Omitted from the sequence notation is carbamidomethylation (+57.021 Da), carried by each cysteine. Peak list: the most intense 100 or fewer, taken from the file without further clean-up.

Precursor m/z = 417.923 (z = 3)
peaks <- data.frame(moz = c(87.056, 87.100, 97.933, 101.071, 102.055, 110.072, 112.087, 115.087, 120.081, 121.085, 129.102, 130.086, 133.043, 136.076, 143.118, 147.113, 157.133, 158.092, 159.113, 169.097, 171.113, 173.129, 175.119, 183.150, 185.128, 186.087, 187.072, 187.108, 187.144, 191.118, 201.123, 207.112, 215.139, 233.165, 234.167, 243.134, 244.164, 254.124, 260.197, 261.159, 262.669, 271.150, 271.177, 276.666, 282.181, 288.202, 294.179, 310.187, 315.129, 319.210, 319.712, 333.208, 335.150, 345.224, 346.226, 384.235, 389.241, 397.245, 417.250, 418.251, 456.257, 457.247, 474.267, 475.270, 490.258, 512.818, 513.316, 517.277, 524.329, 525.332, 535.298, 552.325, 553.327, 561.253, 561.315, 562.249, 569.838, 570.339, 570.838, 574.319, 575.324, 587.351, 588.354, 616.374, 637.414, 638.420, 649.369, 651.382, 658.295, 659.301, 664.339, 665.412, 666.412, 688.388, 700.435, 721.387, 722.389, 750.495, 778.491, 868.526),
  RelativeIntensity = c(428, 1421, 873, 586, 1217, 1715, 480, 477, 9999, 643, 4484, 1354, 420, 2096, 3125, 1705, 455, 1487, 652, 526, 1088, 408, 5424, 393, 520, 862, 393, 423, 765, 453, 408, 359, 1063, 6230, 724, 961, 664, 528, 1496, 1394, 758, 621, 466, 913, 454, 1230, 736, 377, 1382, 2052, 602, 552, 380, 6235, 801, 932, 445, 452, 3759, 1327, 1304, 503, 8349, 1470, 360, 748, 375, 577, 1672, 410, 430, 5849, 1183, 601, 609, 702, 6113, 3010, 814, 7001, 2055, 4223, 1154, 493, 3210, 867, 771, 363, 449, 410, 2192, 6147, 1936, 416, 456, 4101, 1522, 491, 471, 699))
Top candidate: INRPAIIEGLR (99%)
Modified residues: none | Theoretical neutral mass: 1250.7459 Da | Bond coverage: 9 of 10 | Protein match: Geranylgeranyl transferase type-1 subunit beta (NEMVEDRAFT_v1g175257, A7SXB0) | Residues: 140-150 | Taxon: Nematostella vectensis
Explained peaks: 474.267 y4, 345.224 y3, 665.412 b6, 569.838 y10++, 552.325 b5, 175.119 y1, 587.351 y5, 637.414 a6, 570.339 y10++ isotope, 666.412 b6 isotope, 524.329 a5, 158.092 y1-NH3, 475.270 y4 isotope, 456.257 y4-H2O, 288.202 y2, 102.055 imm E, 553.327 b5 isotope, 588.354 y5 isotope, 384.235 b3, 276.666 b5++, 638.420 a6 isotope, 570.838 y10++ 2nd isotope, 346.226 y3 isotope, 512.818 y9++, 294.179 y5++, 868.526 y8, 333.208 b6++, 750.495 a7, 112.087 imm R-NH3, 778.491 b7, 271.177 y2-NH3, 700.435 y6, 282.181 int(PAI), 535.298 b5-NH3, 87.056 imm N, 525.332 a5 isotope, 513.316 y9++ isotope

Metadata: Sample source (organism): Nematostella vectensis. Protease: trypsin. These are HCD spectra acquired on Q Exactive.